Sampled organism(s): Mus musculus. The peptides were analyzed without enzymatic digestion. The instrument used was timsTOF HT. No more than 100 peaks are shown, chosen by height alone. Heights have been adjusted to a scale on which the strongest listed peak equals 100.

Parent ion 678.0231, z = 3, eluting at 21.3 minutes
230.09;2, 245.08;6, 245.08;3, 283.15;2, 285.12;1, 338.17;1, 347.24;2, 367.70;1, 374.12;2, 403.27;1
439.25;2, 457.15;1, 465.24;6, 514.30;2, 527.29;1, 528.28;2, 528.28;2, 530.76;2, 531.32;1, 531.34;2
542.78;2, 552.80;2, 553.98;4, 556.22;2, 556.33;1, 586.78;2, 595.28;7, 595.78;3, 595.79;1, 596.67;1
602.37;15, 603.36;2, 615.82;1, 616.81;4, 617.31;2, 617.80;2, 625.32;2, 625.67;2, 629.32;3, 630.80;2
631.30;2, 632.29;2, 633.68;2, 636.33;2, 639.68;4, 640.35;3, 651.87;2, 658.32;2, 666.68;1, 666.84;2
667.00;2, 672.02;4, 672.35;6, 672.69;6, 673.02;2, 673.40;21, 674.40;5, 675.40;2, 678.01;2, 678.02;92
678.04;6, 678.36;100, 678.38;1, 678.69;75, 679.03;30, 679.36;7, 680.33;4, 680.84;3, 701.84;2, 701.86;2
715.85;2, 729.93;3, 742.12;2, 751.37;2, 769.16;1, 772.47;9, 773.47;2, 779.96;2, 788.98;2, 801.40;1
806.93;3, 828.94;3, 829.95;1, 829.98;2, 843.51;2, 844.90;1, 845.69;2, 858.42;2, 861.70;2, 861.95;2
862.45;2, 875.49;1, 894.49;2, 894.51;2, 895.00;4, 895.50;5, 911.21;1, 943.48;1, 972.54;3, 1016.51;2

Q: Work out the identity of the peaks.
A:
403.27	y4
531.32	y5
602.37	y6
673.40	y7
772.47	y8
843.51	y9
972.54	y10
651.87	y13 2+
729.93	y14 2+
829.98	y16 2+
894.49	y17 2+
596.67	y17 3+
639.68	y18 3+
245.08	b2
374.12	b3
858.42	b7
465.24	b8 2+
530.76	b9 2+
595.28	b10 2+
630.80	b11 2+
680.33	b12 2+
715.85	b13 2+
751.37	b14 2+
943.48	b18 2+
514.30	y5-NH3
457.15	b4-H2O
556.22	b5-H2O
586.78	b10-NH3 2+
672.02	precursor-H2O 3+
678.02	precursor 3+
595.78	b10 2+ isotope
595.79	b10 2+ isotope
603.36	y6 isotope
631.30	b11 2+ isotope
672.35	precursor-H2O 3+ isotope
672.69	precursor-H2O 3+ 2nd isotope
673.02	precursor-H2O 3+ 3rd isotope
674.40	y7 isotope
678.36	precursor 3+ isotope
678.69	precursor 3+ 2nd isotope
679.03	precursor 3+ 3rd isotope
773.47	y8 isotope
895.00	y17 2+ isotope
895.50	y17 2+ 2nd isotope

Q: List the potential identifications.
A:
* DEETVRKAMEAVAAQGKAK - 0.99